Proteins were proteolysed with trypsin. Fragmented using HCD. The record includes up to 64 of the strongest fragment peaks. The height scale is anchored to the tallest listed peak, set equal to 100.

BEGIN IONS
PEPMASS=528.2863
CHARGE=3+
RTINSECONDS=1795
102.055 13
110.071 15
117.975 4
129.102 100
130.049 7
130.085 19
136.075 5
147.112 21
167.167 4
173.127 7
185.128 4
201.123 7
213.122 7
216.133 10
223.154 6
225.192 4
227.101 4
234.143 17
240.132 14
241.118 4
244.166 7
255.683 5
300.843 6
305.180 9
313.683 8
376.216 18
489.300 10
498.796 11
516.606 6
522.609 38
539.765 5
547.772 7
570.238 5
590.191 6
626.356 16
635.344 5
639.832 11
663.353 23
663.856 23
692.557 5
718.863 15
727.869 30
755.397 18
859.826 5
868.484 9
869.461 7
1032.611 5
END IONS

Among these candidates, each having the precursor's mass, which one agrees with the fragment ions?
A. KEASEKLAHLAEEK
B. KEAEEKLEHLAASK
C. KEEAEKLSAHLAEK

(B)
Matched b and y ion counts: 4 for A, 15 for B and 7 for C.

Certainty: 99%
What each peak is: Imm-E = 102.055, Imm-H = 110.071, y1-H2O = 129.102, y1-NH3 = 130.085, y1 = 147.112, int. LA = 185.128, y2-H2O = 216.133, y2 = 234.143, b2-H2O = 240.132, b2-NH3 = 241.118, y3 = 305.180, y6^2+ = 313.683, y4 = 376.216, y5 = 489.300, y9^2+ = 498.796, p-NH3^3+ = 522.609, b9^2+ = 547.772, b5-NH3 = 570.238, y6 = 626.356, b11^2+ = 639.832, y12^2+ = 663.353, y12^2+ 13C = 663.856, b13^2+ = 718.863, y13^2+ = 727.869, y7 = 755.397, y8 = 868.484